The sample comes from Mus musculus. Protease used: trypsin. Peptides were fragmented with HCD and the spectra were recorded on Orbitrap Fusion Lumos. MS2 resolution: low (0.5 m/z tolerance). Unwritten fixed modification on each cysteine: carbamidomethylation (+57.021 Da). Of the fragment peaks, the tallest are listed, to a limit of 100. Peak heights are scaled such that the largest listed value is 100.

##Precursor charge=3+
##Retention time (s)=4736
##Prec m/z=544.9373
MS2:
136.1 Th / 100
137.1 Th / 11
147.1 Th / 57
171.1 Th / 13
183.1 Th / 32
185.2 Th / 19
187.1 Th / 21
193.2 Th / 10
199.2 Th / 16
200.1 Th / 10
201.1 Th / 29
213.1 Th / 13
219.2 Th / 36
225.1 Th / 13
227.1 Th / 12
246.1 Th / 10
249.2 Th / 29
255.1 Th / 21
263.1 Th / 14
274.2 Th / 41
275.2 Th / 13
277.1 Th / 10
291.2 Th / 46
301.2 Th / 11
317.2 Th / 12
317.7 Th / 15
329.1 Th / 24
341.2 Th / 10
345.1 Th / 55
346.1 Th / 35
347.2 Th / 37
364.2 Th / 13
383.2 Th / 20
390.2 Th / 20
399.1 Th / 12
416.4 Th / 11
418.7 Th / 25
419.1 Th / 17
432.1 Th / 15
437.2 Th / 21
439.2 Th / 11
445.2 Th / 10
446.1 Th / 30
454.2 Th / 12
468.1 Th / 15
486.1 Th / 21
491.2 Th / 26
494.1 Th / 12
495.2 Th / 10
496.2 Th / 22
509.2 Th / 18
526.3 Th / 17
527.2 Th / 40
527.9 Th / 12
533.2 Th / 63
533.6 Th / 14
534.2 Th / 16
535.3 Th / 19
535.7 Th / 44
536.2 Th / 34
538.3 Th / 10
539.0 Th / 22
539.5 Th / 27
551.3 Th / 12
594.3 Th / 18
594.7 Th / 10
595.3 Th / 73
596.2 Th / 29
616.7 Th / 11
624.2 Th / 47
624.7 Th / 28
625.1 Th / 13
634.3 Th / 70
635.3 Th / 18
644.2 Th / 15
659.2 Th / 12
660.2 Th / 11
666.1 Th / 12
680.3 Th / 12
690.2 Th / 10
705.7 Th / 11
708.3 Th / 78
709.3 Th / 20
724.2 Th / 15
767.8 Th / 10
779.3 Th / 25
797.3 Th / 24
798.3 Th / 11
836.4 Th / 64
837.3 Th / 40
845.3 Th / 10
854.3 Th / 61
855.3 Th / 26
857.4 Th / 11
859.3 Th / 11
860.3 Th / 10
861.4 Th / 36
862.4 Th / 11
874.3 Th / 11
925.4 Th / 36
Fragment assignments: y2 +VR at 274.2, y4 +GD at 446.1, y5 +S at 533.2, y6 +T at 634.3, y7 +Y at 797.3, y8 +G at 854.3, y9 +A at 925.4, b2 +SH at 225.1, b4++ +DG at 199.2, b5 +V at 496.2, b6 +V at 595.3, b7 +I at 708.3, b8++ +A at 390.2, b9 +G at 836.4, b12++ +YTS at 594.3, b9++ or y8-H2O++ at 418.7, b14++ or a7 at 680.3, b8 or y7-H2O at 779.3, immonium Y at 136.1, b6 iso1 at 596.2, y6 iso1 at 635.3, b7 iso1 at 709.3, y7 iso1 at 798.3, b9 iso1 at 837.3, y8 iso1 at 855.3
Rank 1: SHDGVVIAGYTSGDVR
Reliability: 99%
Not ruled out: -
PTMs: none | Chemical formula: C69H109N21O25 | Precursor error: -0.2 ppm | Share of listed intensity explained: 40% | Residues whose order the peaks leave open: S1-H2, D3-G4, G13-D14, V15-R16